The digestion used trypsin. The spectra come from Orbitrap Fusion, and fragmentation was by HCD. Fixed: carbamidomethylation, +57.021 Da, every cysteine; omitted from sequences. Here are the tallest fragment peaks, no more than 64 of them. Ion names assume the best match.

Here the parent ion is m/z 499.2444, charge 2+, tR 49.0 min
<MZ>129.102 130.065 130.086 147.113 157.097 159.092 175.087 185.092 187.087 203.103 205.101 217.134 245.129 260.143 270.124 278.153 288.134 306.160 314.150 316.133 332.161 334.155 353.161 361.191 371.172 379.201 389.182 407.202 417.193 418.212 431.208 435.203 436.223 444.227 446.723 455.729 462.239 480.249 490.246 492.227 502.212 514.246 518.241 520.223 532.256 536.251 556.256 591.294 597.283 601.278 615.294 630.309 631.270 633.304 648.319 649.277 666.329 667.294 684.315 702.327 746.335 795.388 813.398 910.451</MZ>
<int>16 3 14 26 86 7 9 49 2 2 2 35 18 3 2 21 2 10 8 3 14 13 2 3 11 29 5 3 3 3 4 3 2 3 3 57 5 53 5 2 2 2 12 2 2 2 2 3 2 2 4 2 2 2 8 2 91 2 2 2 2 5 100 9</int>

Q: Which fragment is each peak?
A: y6 at 813.40; y5 at 666.33; a2 at 157.10; y7++ at 455.73; y4 at 480.25; b2 at 185.09; internal PF-CO at 217.13; y3 at 379.20; y1 at 147.11; y2 at 278.15; internal PF at 245.13; y1-H2O at 129.10; b3 at 332.16; y1-NH3 at 130.09; internal FW at 334.16; b4 at 518.24; internal WTT-H2O at 371.17; internal FW-CO at 306.16; y7 at 910.45; b3-H2O at 314.15; y5-H2O at 648.32; W immonium at 159.09; y6-H2O at 795.39; internal WTT at 389.18; a4 at 490.25; y4-H2O at 462.24; internal PFW at 431.21; y6++ at 407.20; internal FWT at 435.20; y2-H2O at 260.14; y3-H2O at 361.19; y7-H2O++ at 446.72; internal FWT-H2O at 417.19; internal WT at 288.13; b6-H2O at 702.33; internal FWTT at 536.25; internal PFWT at 532.26; internal TT at 203.10; internal PFWTT at 633.30; internal WTTM at 520.22; b5-H2O at 601.28; internal WT-H2O at 270.12

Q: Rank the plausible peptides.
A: {"SPFWTTMK": "99%"}

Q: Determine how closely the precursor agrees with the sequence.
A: The m/z should be 499.2442 in theory, so the error is +0.4 ppm.

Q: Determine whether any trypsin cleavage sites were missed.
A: None.

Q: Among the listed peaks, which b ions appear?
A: b2, b3 and b4.

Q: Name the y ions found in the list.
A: y1, y2, y3, y4, y5, y6 and y7.